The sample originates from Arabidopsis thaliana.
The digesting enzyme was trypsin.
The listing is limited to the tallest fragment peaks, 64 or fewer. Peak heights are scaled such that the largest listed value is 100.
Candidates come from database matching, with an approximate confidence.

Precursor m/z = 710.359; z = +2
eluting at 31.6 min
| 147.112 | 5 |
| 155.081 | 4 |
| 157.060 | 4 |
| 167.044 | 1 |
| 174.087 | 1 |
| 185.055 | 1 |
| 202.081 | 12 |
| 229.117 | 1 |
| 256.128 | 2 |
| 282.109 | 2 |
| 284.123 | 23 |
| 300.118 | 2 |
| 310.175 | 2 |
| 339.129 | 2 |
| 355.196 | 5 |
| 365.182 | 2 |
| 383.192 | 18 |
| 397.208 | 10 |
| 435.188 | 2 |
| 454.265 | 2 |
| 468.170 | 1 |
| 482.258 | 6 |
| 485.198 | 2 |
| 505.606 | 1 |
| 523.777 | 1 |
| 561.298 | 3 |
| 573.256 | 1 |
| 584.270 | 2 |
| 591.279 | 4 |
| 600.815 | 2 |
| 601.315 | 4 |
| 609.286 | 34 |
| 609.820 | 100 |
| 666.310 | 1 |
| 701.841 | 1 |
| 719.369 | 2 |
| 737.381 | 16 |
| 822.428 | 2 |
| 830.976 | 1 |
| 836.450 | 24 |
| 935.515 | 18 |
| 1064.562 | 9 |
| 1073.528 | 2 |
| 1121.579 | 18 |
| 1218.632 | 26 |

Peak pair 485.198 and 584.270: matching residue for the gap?
The distance between the peaks is 99.072, which fits the residue mass of valine (V), 99.068.

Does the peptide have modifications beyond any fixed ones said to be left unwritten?
Nope.

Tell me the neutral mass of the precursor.
That works out to 1418.703 Da: (m/z − 1.00728) × 2.

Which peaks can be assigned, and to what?
147.112 → y(1)
155.081 → PG internal
174.087 → a(2)
185.055 → b(2)-NH3
202.081 → b(2)
229.117 → EV internal
282.109 → b(3)-NH3
284.123 → PGE internal
300.118 → PDS internal
310.175 → y(2)
339.129 → b(4)-NH3
383.192 → PGEV internal
397.208 → y(3)
468.170 → b(5)-NH3
482.258 → PGEVV internal
485.198 → b(5)
523.777 → y(9)-H2O(2+)
561.298 → y(10)(2+)
584.270 → b(6)
591.279 → y(5)-H2O
600.815 → y(11)-H2O(2+)
609.286 → y(5)
609.820 → y(11)(2+)
666.310 → b(7)-NH3
701.841 → prec-NH3(2+)
719.369 → y(6)-H2O
737.381 → y(6)
836.450 → y(7)
935.515 → y(8)
1064.562 → y(9)
1121.579 → y(10)
1218.632 → y(11)

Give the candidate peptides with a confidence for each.
SNPGEVVKPDSYK, probability 99%

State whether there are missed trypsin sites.
Zero.

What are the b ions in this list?
b2, b5 and b6.

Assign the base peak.
Peak at m/z 609.820, assigned y(11)(2+): the last 11 residues (PGEVVKPDSYK), charge 2+.